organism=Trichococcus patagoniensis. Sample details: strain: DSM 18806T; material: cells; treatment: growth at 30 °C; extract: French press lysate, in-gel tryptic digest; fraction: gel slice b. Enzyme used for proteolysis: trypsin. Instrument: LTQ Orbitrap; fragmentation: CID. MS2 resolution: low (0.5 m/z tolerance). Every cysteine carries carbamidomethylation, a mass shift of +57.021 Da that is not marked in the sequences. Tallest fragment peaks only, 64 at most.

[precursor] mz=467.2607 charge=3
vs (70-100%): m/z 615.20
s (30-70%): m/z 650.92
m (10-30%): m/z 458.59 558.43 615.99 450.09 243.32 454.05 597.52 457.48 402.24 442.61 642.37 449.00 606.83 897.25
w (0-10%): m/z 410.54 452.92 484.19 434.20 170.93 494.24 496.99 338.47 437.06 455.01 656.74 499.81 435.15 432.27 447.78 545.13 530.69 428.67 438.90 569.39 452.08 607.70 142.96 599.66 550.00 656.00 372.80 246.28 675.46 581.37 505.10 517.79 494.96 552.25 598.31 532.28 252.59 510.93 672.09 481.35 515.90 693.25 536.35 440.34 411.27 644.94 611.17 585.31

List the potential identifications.
VANQAIKGDEKAR (prob. 0.99)

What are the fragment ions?
  615.20 y11++
  650.92 y12++
  458.59 y8++
  558.43 y10++
  402.24 y7++
  449.00 b9++
  606.83 y11-NH3++ or y11-H2O++
  897.25 b9
  410.54 y11+++
  484.19 b5
  170.93 b2
  494.24 y9++